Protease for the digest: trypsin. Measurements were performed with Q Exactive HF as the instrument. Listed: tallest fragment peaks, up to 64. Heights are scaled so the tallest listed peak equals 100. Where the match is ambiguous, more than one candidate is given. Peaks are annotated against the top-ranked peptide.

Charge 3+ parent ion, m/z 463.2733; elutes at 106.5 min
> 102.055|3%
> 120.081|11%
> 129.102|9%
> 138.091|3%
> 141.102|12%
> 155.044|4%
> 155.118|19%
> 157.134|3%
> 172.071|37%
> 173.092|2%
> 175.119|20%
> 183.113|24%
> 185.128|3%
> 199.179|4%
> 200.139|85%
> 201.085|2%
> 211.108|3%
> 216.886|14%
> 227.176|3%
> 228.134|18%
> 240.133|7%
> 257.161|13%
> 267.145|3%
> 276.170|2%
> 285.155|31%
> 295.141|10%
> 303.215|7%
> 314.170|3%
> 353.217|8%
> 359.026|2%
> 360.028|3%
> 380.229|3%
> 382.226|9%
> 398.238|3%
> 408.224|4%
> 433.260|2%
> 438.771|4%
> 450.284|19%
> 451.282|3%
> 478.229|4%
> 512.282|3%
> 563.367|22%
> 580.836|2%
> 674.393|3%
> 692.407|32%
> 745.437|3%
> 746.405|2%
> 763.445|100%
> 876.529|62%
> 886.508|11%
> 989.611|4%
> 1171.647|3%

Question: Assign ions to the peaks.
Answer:
* 175.119 = y1
* 303.215 = y2
* 450.284 = y3
* 563.367 = y4
* 692.407 = y5
* 763.445 = y6
* 382.226 = y6++
* 876.529 = y7
* 438.771 = y7++
* 989.611 = y8
* 580.836 = y10++
* 228.134 = b2
* 285.155 = b3
* 512.282 = b5
* 433.260 = y3-NH3
* 674.393 = y5-H2O
* 745.437 = y6-H2O
* 211.108 = b2-NH3
* 267.145 = b3-H2O
* 200.139 = a2
* 257.161 = a3
* 157.134 = int. IA-CO
* 172.071 = int. GN
* 173.092 = int. AE-CO
* 185.128 = int. IA
* 199.179 = int. II-CO
* 201.085 = int. AE
* 227.176 = int. II
* 276.170 = int. FK
* 314.170 = int. IAE
* 398.238 = int. LGNI
* 102.055 = immonium E
* 120.081 = immonium F

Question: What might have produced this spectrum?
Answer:
- NLGNIIAEIFKR [confident]

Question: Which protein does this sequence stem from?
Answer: DNA-directed RNA polymerase subunit beta' (rpoC, Q8DS47), residues 620 to 631.